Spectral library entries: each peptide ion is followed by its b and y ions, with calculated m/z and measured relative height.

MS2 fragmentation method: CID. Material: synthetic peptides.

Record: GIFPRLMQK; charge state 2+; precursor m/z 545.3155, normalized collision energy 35
171.113 | 3 b2+
260.152 | 2 y4++
275.171 | 3 y2+
286.171 | 1 b5++
318.181 | 4 b3+
338.202 | 1 y5++
386.729 | 28 y6++
406.212 | 4 y3+
460.263 | 100 y7++
472.263 | 7 b8++
516.805 | 6 y8++
519.296 | 5 y4+
571.335 | 4 b5+
675.397 | 3 y5+
684.419 | 4 b6+
772.450 | 73 y6+
815.460 | 21 b7+
919.518 | 23 y7+
943.518 | 32 b8+
1032.602 | 1 y8+

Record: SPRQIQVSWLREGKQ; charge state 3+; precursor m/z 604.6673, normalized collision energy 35
185.092 | 1 b2+
231.121 | 1 y4++
235.130 | 1 b4++
275.171 | 1 y2+
291.672 | 1 b5++
309.172 | 1 y5++
332.193 | 1 y3+
341.193 | 1 b3+
355.701 | 4 b6++
365.714 | 1 y6++
405.235 | 1 b7++
448.751 | 2 b8++
458.754 | 2 y7++
461.235 | 1 y4+
469.252 | 1 b4+
502.270 | 4 y8++
541.791 | 1 b9++
551.804 | 2 y9++
582.336 | 4 b5+
598.333 | 1 b10++
615.833 | 1 y10++
617.337 | 3 y5+
672.375 | 1 y11++
676.383 | 4 b11++
710.394 | 7 b6+
730.421 | 6 y6+
736.404 | 1 y12++
740.905 | 9 b12++
769.415 | 7 b13++
809.463 | 4 b7+
814.455 | 1 y13++
833.463 | 100 b14++
862.981 | 1 y14++
896.495 | 3 b8+
916.500 | 5 y7+
1003.532 | 5 y8+
1082.574 | 1 b9+
1102.600 | 2 y9+
1195.658 | 1 b10+
1343.743 | 1 y11+

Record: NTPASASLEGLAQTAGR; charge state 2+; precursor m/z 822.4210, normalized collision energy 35
232.140 | 1 y2+
303.178 | 3 y3+
313.151 | 1 b3+
384.188 | 1 b4+
387.217 | 1 y8++
404.225 | 8 y4+
471.220 | 1 b5+
508.280 | 1 y10++
532.284 | 12 y5+
542.257 | 1 b6+
551.796 | 1 y11++
587.315 | 1 y12++
603.321 | 21 y6+
629.289 | 1 b7+
630.831 | 1 y13++
666.349 | 1 y14++
714.876 | 100 y15++
716.405 | 7 y7+
742.373 | 3 b8+
765.400 | 3 y16++
773.426 | 24 y8+
871.416 | 8 b9+
902.469 | 16 y9+
928.437 | 2 b10+
1015.553 | 7 y10+
1041.521 | 7 b11+
1102.585 | 12 y11+
1112.558 | 6 b12+
1173.622 | 4 y12+
1240.617 | 7 b13+
1260.654 | 5 y13+
1331.691 | 1 y14+
1341.664 | 2 b14+
1412.702 | 3 b15+
1428.744 | 6 y15+
1469.723 | 1 b16+

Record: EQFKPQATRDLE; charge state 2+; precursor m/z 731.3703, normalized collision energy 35
258.108 | 2 b2+
261.145 | 1 y2+
376.171 | 1 y3+
405.177 | 3 b3+
415.214 | 1 b7++
465.238 | 2 y8++
465.738 | 2 b8++
529.285 | 6 y9++
532.273 | 2 y4+
533.272 | 1 b4+
543.788 | 4 b9++
601.302 | 14 b10++
602.820 | 11 y10++
630.325 | 1 b5+
633.320 | 4 y5+
657.844 | 21 b11++
666.849 | 10 y11++
704.357 | 12 y6+
758.383 | 1 b6+
829.420 | 1 b7+
832.416 | 2 y7+
929.469 | 100 y8+
930.468 | 44 b8+
1057.564 | 7 y9+
1086.569 | 1 b9+
1201.596 | 1 b10+
1204.632 | 4 y10+
1314.680 | 1 b11+
1332.691 | 1 y11+

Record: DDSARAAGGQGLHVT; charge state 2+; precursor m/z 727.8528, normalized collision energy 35
219.134 | 1 y2+
231.061 | 1 b2+
318.093 | 1 b3+
344.156 | 1 b7++
356.193 | 3 y3+
389.130 | 1 b4+
401.178 | 1 b9++
420.222 | 1 y9++
455.741 | 1 y10++
465.207 | 1 b10++
469.277 | 1 y4+
493.718 | 1 b11++
526.298 | 2 y5+
533.791 | 1 y11++
545.231 | 1 b5+
550.260 | 2 b12++
569.310 | 1 y12++
612.826 | 17 y13++
616.269 | 1 b6+
618.789 | 100 b13++
654.357 | 19 y6+
668.324 | 61 b14++
670.339 | 8 y14++
687.306 | 4 b7+
711.378 | 1 y7+
744.327 | 1 b8+
768.400 | 3 y8+
801.349 | 1 b9+
839.437 | 1 y9+
910.474 | 1 y10+
929.407 | 5 b10+
986.429 | 3 b11+
1066.575 | 1 y11+
1099.513 | 25 b12+
1137.612 | 1 y12+
1224.644 | 1 y13+
1236.572 | 1 b13+

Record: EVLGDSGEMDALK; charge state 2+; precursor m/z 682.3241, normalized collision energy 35
229.118 | 5 b2+
260.197 | 3 y2+
331.234 | 4 y3+
342.202 | 3 b3+
382.186 | 1 y7++
399.224 | 1 b4+
425.702 | 1 y8++
446.261 | 9 y4+
483.216 | 1 y9++
511.727 | 2 y10++
514.251 | 4 b5+
568.269 | 100 y11++
577.301 | 13 y5+
601.283 | 4 b6+
617.803 | 2 y12++
658.304 | 1 b7+
706.344 | 7 y6+
763.365 | 31 y7+
787.347 | 3 b8+
850.398 | 44 y8+
918.387 | 2 b9+
965.424 | 18 y9+
1022.446 | 57 y10+
1033.414 | 2 b10+
1104.451 | 2 b11+
1135.530 | 31 y11+
1217.535 | 5 b12+

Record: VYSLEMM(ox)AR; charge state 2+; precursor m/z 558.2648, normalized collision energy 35
175.119 | 41 y1+
246.156 | 4 y2+
262.620 | 1 y4++
263.139 | 22 b2+
327.141 | 1 y5++
350.171 | 11 b3+
383.683 | 1 y6++
393.191 | 8 y3+
427.199 | 7 y7++
463.255 | 5 b4+
508.731 | 11 y8++
524.232 | 29 y4+
592.298 | 8 b5+
653.275 | 36 y5+
723.338 | 3 b6+
766.359 | 39 y6+
853.391 | 100 y7+
870.374 | 3 b7+
941.411 | 3 b8+
1016.454 | 4 y8+

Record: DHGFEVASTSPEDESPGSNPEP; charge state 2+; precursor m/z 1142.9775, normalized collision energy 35
342.166 | 6 y3+
456.209 | 3 y4+
457.183 | 2 b4+
586.226 | 4 b5+
600.262 | 3 y6+
629.273 | 1 b12++
685.294 | 18 b6+
697.315 | 46 y7+
751.307 | 1 b14++
756.331 | 25 b7+
784.347 | 18 y8+
794.824 | 2 b15++
843.350 | 8 b16++
843.363 | 8 b8+
871.861 | 1 b17++
913.390 | 9 y9+
944.411 | 9 b9+
972.398 | 12 b19++
1020.924 | 3 b20++
1028.417 | 10 y10+
1031.443 | 30 b10+
1085.446 | 100 b21++
1085.464 | 100 y21++
1254.512 | 47 y12+
1257.538 | 10 b12+
1341.544 | 15 y13+
1372.565 | 8 b13+
1442.592 | 4 y14+
1501.608 | 31 b14+
1529.624 | 11 y15+
1588.640 | 51 b15+
1600.661 | 11 y16+
1699.729 | 4 y17+
1742.714 | 3 b17+
1828.772 | 2 y18+
1829.746 | 8 b18+
1943.789 | 35 b19+